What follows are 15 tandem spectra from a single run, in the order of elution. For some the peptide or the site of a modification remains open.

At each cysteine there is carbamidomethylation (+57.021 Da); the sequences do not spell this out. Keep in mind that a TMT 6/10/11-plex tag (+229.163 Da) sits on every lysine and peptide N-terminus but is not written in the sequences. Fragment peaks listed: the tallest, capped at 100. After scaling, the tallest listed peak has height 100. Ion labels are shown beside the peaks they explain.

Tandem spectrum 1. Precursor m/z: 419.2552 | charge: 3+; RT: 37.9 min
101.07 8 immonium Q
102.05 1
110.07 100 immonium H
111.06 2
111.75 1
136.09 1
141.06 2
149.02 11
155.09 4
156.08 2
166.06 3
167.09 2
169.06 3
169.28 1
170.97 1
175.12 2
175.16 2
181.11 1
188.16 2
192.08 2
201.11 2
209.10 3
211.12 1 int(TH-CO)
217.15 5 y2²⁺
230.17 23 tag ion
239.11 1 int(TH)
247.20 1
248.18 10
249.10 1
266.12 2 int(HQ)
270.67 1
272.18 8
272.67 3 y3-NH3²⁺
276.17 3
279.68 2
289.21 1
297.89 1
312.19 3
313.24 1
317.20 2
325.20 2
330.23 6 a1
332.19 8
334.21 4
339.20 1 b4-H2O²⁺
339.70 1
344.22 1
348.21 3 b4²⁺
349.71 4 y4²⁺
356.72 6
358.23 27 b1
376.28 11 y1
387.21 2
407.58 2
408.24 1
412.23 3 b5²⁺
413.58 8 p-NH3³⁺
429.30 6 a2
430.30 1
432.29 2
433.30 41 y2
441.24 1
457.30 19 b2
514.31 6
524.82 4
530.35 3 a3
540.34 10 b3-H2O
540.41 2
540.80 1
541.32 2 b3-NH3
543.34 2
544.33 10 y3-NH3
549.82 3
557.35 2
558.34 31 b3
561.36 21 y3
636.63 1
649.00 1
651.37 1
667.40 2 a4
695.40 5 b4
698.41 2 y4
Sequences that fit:
1. QVTHQGK, 99%
Precursor neutral mass: 1254.744 Da

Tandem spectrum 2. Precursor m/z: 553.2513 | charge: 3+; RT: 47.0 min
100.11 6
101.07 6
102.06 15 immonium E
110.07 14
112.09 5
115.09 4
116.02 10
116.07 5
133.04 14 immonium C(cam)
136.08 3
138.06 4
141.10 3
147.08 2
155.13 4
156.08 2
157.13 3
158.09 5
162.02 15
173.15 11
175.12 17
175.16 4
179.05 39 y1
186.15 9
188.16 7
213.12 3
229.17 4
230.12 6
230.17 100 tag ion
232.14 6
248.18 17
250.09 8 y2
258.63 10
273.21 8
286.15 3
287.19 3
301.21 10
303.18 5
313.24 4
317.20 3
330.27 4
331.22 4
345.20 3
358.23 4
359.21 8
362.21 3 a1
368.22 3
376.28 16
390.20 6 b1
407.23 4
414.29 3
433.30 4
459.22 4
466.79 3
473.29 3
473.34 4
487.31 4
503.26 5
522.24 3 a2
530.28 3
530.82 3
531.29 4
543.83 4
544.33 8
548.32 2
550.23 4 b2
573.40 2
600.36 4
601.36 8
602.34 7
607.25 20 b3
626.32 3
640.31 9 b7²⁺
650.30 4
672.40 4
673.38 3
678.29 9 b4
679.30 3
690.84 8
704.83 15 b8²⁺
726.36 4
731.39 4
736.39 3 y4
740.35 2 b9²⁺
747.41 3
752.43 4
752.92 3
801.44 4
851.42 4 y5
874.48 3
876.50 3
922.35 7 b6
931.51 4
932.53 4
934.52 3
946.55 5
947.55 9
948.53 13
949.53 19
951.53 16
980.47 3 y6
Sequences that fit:
1. CCGAEDKEAC, 99%
Protein's organism: Equus caballus
Precursor neutral mass: 1656.732 Da

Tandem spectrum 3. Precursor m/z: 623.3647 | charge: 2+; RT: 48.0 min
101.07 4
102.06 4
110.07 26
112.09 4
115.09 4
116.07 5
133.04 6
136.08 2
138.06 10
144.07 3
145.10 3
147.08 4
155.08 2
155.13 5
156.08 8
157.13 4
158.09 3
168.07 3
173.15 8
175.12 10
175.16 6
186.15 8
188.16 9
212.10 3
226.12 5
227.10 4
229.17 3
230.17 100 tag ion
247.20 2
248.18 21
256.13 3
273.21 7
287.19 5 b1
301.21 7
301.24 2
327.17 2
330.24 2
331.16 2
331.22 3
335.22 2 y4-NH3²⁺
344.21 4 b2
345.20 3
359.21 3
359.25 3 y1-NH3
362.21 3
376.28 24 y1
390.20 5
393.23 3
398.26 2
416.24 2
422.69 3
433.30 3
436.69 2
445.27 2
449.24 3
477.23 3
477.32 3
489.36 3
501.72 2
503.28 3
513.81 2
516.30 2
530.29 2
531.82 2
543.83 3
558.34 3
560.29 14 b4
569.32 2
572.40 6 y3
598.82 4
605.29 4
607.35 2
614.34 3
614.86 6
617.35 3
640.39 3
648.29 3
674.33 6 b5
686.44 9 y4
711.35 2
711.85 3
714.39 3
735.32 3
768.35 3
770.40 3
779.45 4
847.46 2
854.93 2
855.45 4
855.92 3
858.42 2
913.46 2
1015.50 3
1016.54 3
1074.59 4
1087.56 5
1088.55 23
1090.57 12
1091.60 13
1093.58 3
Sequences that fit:
1. GGTDNPVK, 55%
Precursor neutral mass: 1244.715 Da

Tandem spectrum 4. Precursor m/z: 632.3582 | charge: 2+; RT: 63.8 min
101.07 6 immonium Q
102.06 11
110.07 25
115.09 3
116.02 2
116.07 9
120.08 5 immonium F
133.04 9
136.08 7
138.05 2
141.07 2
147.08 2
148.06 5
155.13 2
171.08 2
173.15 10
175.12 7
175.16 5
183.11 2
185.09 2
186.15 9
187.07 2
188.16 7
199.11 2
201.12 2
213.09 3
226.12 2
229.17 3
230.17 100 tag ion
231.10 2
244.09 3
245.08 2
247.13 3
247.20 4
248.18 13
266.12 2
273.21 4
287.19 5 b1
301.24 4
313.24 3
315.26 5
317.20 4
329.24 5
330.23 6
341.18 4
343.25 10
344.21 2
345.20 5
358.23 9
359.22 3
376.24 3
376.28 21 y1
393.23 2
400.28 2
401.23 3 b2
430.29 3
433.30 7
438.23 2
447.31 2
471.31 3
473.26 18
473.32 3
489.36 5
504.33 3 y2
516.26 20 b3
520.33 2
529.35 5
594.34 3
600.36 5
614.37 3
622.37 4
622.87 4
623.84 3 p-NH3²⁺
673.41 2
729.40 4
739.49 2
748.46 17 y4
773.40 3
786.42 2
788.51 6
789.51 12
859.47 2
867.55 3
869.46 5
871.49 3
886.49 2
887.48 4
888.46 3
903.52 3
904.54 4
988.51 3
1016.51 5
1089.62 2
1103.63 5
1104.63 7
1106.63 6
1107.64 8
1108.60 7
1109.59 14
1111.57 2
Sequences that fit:
1. GNDPFQK, 45%
Precursor neutral mass: 1262.702 Da

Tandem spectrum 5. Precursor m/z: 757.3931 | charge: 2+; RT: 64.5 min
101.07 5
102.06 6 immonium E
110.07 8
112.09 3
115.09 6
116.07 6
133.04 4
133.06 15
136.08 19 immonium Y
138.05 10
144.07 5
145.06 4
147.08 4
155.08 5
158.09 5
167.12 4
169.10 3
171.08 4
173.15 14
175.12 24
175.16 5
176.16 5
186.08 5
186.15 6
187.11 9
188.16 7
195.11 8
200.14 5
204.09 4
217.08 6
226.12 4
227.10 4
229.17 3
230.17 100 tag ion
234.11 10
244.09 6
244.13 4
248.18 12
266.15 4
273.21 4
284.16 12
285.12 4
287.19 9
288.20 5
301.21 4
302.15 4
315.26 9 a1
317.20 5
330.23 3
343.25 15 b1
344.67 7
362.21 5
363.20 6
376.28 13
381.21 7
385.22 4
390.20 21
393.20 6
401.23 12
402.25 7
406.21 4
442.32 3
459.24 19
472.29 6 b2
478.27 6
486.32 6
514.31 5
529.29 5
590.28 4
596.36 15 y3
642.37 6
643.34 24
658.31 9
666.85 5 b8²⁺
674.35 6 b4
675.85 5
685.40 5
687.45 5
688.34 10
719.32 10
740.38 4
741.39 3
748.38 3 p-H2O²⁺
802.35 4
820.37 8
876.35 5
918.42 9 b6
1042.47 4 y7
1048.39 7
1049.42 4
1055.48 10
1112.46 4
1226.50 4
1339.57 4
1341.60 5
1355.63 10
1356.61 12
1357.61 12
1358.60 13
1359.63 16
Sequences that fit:
1. LESDEDGKY, 45%
Precursor neutral mass: 1512.772 Da

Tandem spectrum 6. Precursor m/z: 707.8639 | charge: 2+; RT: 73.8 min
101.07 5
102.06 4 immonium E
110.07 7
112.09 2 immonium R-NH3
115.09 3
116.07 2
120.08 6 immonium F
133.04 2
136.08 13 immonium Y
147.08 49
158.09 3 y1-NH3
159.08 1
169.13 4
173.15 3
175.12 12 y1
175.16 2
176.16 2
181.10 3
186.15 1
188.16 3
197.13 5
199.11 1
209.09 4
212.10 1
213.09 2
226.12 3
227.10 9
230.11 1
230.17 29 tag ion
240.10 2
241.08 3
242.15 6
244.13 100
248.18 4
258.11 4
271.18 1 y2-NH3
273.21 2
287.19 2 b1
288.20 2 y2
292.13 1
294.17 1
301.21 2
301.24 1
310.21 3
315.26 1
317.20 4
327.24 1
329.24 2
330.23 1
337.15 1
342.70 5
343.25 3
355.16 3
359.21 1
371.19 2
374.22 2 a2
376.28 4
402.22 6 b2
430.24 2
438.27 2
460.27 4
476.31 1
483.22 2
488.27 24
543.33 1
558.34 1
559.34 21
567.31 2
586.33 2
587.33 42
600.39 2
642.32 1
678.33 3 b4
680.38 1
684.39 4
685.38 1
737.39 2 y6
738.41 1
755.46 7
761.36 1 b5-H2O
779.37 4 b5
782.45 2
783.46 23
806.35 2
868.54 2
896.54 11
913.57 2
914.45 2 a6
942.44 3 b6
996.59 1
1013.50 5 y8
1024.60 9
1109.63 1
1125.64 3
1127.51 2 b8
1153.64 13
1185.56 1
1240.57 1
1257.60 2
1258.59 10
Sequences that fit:
1. GDFETYANIR, 90%
Protein's organism: Equus caballus
Precursor neutral mass: 1413.713 Da

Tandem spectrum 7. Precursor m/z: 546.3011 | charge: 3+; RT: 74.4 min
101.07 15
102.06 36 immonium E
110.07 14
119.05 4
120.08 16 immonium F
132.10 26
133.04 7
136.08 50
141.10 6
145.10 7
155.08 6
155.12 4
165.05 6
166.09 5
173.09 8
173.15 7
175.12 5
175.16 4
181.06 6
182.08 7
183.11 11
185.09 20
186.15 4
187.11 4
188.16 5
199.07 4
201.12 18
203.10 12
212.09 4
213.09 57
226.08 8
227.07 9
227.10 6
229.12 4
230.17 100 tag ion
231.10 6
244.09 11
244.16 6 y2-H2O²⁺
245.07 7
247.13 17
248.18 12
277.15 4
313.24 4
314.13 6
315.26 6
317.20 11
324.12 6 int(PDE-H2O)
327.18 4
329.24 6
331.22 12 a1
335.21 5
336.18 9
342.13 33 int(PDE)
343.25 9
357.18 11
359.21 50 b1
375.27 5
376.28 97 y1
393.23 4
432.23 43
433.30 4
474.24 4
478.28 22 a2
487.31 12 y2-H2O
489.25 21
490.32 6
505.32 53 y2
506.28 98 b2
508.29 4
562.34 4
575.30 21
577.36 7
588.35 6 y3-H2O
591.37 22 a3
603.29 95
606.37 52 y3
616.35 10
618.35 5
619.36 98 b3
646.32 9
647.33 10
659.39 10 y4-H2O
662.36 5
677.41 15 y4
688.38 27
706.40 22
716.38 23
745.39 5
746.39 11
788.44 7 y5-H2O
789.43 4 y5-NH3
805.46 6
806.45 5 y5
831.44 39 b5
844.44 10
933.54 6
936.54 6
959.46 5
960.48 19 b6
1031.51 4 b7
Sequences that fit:
1. EFIPDEATEK, 99%
Protein's organism: Equus caballus
Precursor neutral mass: 1635.881 Da

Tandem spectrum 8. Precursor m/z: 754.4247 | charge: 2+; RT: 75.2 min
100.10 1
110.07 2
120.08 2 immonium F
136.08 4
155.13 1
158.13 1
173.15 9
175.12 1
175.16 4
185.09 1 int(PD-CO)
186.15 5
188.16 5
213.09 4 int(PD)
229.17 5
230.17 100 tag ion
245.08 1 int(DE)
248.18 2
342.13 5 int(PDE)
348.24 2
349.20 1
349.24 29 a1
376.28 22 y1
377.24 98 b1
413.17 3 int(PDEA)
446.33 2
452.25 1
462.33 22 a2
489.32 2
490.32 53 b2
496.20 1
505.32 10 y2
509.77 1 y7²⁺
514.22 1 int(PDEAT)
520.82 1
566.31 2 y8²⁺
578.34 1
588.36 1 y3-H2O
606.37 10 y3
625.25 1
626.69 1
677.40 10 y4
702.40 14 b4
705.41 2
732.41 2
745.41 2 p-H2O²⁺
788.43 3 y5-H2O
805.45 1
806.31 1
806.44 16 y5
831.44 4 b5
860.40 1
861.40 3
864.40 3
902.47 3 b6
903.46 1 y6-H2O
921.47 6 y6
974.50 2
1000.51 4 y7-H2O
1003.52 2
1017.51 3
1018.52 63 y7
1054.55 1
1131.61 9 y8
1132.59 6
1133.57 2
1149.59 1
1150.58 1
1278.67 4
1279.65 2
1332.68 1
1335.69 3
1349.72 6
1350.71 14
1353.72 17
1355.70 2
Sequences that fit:
1. FIPDEATEK, 99%
Protein's organism: Equus caballus
Precursor neutral mass: 1506.835 Da

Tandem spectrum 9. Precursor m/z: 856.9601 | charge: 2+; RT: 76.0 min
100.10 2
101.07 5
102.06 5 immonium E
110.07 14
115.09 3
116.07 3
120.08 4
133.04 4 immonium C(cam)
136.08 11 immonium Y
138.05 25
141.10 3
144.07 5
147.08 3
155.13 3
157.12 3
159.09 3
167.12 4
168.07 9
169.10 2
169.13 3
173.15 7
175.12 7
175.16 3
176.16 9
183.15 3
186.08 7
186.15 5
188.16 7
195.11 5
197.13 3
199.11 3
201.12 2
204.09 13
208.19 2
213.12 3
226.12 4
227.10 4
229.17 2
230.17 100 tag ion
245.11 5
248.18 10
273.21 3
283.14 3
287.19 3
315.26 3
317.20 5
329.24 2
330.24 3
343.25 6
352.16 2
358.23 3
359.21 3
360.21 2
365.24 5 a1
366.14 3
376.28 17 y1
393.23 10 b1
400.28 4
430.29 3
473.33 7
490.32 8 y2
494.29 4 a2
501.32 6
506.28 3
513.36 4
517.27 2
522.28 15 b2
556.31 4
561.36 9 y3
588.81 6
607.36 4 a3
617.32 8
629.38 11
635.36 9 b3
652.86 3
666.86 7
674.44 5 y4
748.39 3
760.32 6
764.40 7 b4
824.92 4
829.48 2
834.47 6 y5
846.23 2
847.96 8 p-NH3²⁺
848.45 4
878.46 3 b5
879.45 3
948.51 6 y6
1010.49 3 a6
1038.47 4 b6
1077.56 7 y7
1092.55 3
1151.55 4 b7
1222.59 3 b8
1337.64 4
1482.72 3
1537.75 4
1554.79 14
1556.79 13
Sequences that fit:
1. YEIENCLANK as its M+1 isotope, 99%
Protein's organism: Equus caballus
Precursor neutral mass: 1711.906 Da (M+1 peak)

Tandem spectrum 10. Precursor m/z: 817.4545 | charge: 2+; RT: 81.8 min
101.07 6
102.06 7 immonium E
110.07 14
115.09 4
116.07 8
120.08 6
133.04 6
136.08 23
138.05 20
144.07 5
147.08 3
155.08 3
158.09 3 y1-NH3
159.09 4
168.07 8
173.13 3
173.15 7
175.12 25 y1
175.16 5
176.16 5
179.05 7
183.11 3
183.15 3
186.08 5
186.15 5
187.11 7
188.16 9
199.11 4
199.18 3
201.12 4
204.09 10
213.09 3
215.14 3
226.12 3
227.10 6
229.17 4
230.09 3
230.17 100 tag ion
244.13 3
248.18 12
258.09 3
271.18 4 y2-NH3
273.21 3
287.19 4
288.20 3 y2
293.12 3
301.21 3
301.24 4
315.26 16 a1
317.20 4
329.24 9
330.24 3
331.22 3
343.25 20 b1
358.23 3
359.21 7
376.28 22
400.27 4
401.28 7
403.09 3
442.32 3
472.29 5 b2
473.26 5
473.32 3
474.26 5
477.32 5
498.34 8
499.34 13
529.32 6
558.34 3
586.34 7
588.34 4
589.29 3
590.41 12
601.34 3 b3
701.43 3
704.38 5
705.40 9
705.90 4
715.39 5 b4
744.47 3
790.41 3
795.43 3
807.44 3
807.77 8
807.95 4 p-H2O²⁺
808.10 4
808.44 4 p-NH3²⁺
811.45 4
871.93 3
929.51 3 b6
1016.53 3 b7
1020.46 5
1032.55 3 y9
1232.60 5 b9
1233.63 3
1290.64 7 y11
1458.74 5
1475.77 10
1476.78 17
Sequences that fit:
1. IEENTLSSELIR as its M+1 isotope, 99%
Protein's organism: Equus caballus
Precursor neutral mass: 1632.894 Da (M+1 peak)

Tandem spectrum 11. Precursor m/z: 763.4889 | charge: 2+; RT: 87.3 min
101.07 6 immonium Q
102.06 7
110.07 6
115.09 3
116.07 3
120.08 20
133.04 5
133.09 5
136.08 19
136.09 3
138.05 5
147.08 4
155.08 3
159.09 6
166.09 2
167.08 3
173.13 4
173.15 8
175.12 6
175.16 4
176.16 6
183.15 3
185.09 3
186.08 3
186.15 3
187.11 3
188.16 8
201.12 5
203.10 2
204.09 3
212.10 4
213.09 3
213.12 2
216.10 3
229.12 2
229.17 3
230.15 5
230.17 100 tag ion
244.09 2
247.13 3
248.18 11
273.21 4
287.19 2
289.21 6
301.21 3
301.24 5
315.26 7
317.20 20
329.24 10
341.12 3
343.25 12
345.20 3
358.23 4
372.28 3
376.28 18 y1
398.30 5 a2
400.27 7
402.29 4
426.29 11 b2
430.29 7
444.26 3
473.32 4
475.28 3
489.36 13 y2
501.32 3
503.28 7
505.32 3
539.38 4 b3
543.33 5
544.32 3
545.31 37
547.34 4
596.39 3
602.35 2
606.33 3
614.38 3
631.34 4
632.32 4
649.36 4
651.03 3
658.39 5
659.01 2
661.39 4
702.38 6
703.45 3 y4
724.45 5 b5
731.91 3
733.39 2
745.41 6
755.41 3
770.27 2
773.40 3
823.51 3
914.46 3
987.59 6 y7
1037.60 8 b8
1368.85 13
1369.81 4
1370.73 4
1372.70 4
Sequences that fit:
1. PVIGQVVDLK, 85%
Precursor neutral mass: 1524.963 Da

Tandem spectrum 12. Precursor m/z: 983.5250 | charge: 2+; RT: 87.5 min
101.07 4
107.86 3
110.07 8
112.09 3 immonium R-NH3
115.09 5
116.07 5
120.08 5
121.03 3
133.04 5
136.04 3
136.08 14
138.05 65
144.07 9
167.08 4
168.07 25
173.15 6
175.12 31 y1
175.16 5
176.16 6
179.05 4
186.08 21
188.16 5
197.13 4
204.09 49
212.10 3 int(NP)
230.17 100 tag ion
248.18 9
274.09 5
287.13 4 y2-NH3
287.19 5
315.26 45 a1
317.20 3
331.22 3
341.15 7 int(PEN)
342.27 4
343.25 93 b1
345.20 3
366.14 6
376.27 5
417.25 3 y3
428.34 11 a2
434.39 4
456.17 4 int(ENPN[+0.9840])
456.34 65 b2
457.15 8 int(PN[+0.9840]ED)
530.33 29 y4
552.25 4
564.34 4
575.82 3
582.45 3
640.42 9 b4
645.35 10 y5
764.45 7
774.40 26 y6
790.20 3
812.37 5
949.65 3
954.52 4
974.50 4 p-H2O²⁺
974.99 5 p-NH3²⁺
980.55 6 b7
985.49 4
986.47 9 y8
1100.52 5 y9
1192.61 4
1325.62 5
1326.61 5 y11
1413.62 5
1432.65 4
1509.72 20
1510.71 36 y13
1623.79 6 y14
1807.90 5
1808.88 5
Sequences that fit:
1. IIPSPENPN[+0.9840]EDILER, 98%
Precursor neutral mass: 1965.035 Da

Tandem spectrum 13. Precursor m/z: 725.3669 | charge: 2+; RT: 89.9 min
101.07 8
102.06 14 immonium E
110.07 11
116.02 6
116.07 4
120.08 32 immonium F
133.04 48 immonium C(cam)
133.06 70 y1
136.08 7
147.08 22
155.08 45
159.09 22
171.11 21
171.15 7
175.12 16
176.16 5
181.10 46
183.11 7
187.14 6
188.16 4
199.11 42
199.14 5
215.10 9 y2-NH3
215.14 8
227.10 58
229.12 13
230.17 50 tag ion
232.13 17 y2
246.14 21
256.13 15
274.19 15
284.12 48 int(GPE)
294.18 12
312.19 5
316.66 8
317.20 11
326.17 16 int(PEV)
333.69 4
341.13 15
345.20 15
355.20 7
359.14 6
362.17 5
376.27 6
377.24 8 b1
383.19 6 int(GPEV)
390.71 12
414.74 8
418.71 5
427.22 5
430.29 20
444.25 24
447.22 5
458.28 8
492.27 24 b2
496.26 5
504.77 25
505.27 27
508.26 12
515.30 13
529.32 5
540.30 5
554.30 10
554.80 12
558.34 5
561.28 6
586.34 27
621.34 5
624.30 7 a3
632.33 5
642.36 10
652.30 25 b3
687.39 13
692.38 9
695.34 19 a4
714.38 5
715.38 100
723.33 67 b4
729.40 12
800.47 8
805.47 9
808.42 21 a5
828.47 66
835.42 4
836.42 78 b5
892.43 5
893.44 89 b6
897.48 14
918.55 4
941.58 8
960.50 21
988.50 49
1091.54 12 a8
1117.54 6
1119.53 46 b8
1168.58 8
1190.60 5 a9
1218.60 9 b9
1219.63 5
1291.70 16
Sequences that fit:
1. FDCALGPEVVN, 99%
Protein's organism: Equus caballus
Precursor neutral mass: 1448.719 Da

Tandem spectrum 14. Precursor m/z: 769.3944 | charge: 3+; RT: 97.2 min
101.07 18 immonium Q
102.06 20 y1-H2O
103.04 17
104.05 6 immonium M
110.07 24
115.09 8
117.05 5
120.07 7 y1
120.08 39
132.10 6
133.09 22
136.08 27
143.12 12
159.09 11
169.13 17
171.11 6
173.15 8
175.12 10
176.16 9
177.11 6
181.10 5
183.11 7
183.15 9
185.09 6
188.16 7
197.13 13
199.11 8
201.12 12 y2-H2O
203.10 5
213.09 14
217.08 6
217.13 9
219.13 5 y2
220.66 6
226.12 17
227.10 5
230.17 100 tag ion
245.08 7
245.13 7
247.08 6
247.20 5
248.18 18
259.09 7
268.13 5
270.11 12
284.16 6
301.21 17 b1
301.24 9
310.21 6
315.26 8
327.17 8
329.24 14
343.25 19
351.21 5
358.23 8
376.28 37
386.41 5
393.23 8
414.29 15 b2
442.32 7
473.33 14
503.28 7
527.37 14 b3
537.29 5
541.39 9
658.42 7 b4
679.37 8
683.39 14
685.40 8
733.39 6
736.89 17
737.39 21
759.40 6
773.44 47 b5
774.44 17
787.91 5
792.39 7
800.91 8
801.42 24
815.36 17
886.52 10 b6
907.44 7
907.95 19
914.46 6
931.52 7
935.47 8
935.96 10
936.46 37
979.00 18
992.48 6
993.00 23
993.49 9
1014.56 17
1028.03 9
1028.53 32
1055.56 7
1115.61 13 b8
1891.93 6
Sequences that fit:
1. AIIMDLQTPQTTTADEEVT, 90%
Protein's organism: Equus caballus
Precursor neutral mass: 2305.161 Da

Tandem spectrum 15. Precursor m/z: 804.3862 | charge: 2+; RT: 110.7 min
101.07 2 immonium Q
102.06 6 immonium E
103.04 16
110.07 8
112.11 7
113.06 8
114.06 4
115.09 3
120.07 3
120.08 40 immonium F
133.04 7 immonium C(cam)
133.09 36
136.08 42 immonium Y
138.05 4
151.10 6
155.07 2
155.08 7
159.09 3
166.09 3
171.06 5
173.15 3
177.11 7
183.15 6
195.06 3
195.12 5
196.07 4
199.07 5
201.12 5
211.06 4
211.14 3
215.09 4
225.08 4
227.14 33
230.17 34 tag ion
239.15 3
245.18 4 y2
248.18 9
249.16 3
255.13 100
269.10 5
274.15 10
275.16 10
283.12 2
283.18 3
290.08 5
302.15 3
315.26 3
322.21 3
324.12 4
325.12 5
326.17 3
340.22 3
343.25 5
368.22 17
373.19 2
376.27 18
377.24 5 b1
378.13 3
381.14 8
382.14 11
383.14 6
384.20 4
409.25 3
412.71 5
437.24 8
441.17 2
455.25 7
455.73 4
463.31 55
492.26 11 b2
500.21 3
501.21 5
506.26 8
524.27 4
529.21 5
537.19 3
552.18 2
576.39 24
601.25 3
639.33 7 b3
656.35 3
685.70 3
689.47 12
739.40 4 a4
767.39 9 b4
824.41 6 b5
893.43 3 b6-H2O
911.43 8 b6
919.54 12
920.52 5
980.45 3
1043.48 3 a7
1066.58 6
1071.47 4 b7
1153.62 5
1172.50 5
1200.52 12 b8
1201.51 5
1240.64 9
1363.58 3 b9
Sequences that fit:
1. FDFQGSCEYLL, 95%
Protein's organism: Equus caballus
Precursor neutral mass: 1606.758 Da

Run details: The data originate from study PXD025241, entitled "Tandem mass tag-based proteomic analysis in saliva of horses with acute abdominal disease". The sample under study is from Equus caballus. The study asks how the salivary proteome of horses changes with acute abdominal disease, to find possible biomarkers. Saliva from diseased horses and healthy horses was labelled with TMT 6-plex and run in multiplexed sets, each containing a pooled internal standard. Experimental condition: material: saliva; mixed conditions: acute abdominal disease and healthy horses with pooled internal standard. For digestion, trypsin was used. Source instrument: Q Exactive Plus.